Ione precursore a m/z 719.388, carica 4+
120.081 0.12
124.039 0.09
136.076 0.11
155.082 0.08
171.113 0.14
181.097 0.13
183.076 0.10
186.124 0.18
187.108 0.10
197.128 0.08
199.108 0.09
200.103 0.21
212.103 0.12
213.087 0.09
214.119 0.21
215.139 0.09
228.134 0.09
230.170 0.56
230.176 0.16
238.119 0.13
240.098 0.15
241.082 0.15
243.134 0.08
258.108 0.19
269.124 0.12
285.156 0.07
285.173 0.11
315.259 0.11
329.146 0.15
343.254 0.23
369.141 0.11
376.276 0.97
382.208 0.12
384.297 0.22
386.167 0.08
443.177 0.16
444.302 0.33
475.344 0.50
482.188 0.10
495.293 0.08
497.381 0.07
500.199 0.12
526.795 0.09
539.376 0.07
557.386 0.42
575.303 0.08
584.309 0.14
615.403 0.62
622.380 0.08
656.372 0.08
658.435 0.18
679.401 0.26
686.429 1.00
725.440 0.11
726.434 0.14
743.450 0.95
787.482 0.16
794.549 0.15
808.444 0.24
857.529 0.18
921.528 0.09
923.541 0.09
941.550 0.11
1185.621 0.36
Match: [TMT6plex]-ITLEGPTEDVNVAQEQIEGM[Oxidation]VK[TMT6plex]
Probability correct: 0.99
Chemical formula: C118[13C]8H210N28[15N]2O43S; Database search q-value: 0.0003; Taxon: Homo sapiens; Precursor neutral mass: 2873.523 Da
Labelled peaks: 686.429 b4 | 376.276 y1 | 743.450 b5 | 615.403 y4-CH4SO | 230.170 cleaved tag | 475.344 y2 | 557.386 b3 | 1185.621 b9 | 444.302 b2 | 679.401 y4 | 808.444 y5 | 343.254 b1 | 200.103 int. AQ | 214.119 int. VN | 258.108 int. QE | 857.529 y6-CH4SO | 658.435 a4 | 186.124 int. VN-CO | 443.177 int. PTED | 240.098 int. QE-H2O | 329.146 int. DVN | 171.113 int. VA | 181.097 int. PT-H2O | 941.550 b7 | 315.259 a1 | 725.440 b5-H2O | 921.528 y6 | 215.139 int. TL | 923.541 b7-H2O | 199.108 int. PT | 243.134 int. LE | 197.128 int. TL-H2O | 386.167 int. QEQ | 622.380 y3 | 155.082 int. GP | 285.156 int. NVA | 539.376 b3-H2O

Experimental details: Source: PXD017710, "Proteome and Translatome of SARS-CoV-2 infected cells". The sample originates from Homo sapiens. Sample conditions: run type: fraction series; material: cells; fraction: 3. For digestion, trypsin was used. Fragment spectra were generated by HCD and measured on Q Exactive HF.